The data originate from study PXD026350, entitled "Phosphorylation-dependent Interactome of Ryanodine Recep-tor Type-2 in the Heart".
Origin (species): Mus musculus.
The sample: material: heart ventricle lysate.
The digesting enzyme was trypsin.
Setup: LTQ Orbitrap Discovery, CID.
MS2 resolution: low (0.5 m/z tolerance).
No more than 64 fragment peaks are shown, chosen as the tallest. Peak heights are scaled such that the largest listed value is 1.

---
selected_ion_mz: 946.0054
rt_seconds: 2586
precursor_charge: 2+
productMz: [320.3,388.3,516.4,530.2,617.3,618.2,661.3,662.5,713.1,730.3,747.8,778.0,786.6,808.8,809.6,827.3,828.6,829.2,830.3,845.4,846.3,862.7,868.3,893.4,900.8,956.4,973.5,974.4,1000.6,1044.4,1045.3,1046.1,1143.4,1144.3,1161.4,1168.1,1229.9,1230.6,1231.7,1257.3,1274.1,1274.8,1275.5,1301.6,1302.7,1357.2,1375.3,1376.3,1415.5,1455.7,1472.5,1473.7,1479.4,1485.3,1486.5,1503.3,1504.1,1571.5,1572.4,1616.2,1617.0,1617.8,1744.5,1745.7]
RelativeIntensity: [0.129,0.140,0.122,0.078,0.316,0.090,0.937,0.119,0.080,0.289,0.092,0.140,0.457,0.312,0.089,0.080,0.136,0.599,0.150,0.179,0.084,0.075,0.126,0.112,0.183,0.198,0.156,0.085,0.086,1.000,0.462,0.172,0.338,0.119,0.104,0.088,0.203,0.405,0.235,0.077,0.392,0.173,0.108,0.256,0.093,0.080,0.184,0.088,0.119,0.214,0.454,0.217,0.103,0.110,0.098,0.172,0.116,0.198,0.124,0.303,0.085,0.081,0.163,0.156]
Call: [+57.0215]-VYVGNASVAQDITQLQK [0.75]
Observed mass: 1889.996 Da
Ion assignments: 388.3 is y3 +LQK | 516.4 is y4 +Q | 617.3 is y5 +T | 845.4 is y7 +DI | 973.5 is y8 +Q | 1044.4 is y9 +A | 1143.4 is y10 +V | 1230.6 is y11 +S | 1301.6 is y12 +A | 1415.5 is y13 +N | 1472.5 is y14 +G | 1571.5 is y15 +V | 786.6 is y15^2 | 661.3 is b6 | 1161.4 is b11 | 827.3 is y7-18 | 956.4 is y8-17 | 1455.7 is y14-17 | 829.2 is b8-18 | 1257.3 is b12-17 | 730.3 is y6 or b7-18 | 618.2 is y5+i | 662.5 is b6+i | 846.3 is y7+i | 974.4 is y8+i | 1045.3 is y9+i | 1144.3 is y10+i | 1231.7 is y11+i | 1302.7 is y12+i | 1572.4 is y15+i